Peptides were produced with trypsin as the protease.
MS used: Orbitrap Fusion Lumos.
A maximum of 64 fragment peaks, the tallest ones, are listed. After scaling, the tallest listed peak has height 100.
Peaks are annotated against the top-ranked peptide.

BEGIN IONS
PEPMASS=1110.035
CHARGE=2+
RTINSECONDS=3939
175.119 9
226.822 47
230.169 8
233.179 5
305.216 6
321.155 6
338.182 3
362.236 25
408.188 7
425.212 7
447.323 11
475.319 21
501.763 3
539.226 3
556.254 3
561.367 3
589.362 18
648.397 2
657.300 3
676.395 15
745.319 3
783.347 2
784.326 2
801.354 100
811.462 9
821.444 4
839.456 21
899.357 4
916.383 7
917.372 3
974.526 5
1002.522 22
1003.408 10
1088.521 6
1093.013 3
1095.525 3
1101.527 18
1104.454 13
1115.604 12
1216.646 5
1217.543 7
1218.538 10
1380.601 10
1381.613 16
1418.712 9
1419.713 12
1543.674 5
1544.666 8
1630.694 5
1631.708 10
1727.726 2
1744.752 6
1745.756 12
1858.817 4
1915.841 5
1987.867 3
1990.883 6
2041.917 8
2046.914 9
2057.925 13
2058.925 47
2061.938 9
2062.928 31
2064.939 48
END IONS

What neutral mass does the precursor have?
Taking the proton mass 1.00728 off the m/z and then multiplying by 2 gives 2218.055 Da.

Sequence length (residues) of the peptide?
17 amino acid residues.

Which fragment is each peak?
| m/z | ion |
|---|---|
| 175.119 | y1 |
| 338.182 | y2 |
| 425.212 | y3 |
| 556.254 | y4 |
| 657.300 | y5 |
| 801.354 | y7 |
| 916.383 | y8 |
| 1003.408 | y9 |
| 1104.454 | y10 |
| 1217.543 | y11 |
| 1380.601 | y12 |
| 1543.674 | y13 |
| 1630.694 | y14 |
| 1744.752 | y15 |
| 362.236 | b1 |
| 475.319 | b2 |
| 589.362 | b3 |
| 676.395 | b4 |
| 839.456 | b5 |
| 1002.522 | b6 |
| 1115.604 | b7 |
| 1216.646 | b8 |
| 1418.712 | b10 |
| 321.155 | y2-NH3 |
| 408.188 | y3-NH3 |
| 539.226 | y4-NH3 |
| 783.347 | y7-H2O |
| 784.326 | y7-NH3 |
| 899.357 | y8-NH3 |
| 1727.726 | y15-NH3 |
| 821.444 | b5-H2O |
| 447.323 | a2 |
| 561.367 | a3 |
| 648.397 | a4 |
| 811.462 | a5 |
| 974.526 | a6 |
| 1101.527 | prec-NH3^2 |
| 305.216 | tag ion |
| 1218.538 | y11 iso1 |
| 1381.613 | y12 iso1 |
| 1419.713 | b10 iso1 |
| 1544.666 | y13 iso1 |
| 1745.756 | y15 iso1 |

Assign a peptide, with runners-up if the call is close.
  [TMTpro]-GINSYYLTSDGSTMSYR	firm

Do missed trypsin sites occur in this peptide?
Count: 0.

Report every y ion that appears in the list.
y1, y2, y3, y4, y5, y7, y8, y9, y10, y11, y12, y13, y14 and y15.

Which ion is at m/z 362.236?
The ion observed at m/z 362.236 is b1. It represents the first residue (G), charge 1+.